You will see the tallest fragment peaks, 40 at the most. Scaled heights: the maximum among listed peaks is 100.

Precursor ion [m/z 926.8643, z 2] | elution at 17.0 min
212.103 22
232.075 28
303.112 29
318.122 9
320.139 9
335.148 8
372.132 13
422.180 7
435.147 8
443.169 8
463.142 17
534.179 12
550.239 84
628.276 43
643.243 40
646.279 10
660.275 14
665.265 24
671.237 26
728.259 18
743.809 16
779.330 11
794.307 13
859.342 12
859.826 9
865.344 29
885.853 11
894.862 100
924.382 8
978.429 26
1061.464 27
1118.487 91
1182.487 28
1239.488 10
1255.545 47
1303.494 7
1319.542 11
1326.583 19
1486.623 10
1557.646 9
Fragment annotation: 232.075 b2 | 303.112 b3 | 318.122 y2-NH3 | 335.148 y2 | 422.180 y3 | 435.147 a4 | 463.142 b4 | 534.179 b5 | 550.239 y5 | 628.276 y12-CH4SO 2+ | 643.243 b12-H2O 2+ | 660.275 y12 2+ | 665.265 y6 | 671.237 b6 | 728.259 b7 | 794.307 y7 | 865.344 y8 | 894.862 parent-CH4SO 2+ | 924.382 b9-CH4SO | 978.429 y9 | 1061.464 y10-CH4SO | 1118.487 y11-CH4SO | 1182.487 y11 | 1239.488 b12-CH4SO | 1255.545 y12-CH4SO | 1303.494 b12 | 1319.542 y12 | 1326.583 y13-CH4SO | 1557.646 y15-CH4SO
Possible sequences:
* AC[+57.0215]AC[+57.0215]AHGM[+15.9949]LAEDGASC[+57.0215]R: 99%
Mass error: +1.1 ppm; Explained intensity: 86%; Cleavages seen: 13 of 16; Observed mass: 1851.714 Da; Order not shown by the fragments: A1-C2, G13-A14, C16-R17

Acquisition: Organism(s): Homo sapiens. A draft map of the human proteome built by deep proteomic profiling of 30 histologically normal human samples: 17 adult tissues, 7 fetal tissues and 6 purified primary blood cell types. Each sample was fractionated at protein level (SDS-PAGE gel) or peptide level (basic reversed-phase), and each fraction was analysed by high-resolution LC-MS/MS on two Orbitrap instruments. The sample: clinical group: histologically normal; time: fetal; material: heart; extract: basic reversed-phase peptide fractionation; method: basic reversed-phase fractionation, LTQ Orbitrap Elite; fraction: 06. The protein sample was treated with trypsin for digestion. Fragmentation technique: HCD.